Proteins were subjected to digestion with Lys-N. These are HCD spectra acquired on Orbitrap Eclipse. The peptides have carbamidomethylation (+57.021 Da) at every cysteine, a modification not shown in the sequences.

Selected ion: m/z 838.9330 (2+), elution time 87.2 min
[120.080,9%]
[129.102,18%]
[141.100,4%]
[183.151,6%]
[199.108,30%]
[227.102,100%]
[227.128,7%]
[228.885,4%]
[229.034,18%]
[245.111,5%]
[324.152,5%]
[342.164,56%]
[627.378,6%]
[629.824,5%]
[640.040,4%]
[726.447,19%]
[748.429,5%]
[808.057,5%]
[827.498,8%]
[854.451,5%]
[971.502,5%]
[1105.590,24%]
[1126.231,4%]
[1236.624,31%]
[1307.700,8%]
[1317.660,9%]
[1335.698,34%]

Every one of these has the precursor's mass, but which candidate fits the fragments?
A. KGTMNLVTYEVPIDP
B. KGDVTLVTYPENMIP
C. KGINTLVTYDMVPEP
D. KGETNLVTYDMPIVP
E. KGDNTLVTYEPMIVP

Choose C, KGINTLVTYDMVPEP. The number of matched b and y ions is 1 for A, 1 for B, 8 for C, 0 for D and 0 for E.

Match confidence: secure, 99%
Marked peaks: 227.102: y2-H2O, 342.164: y3, 1335.698: b12, 1236.624: b11, 1105.590: b10, 726.447: b7, 1307.700: a12, 827.498: b8, 627.378: b6, 324.152: y3-H2O, 245.111: y2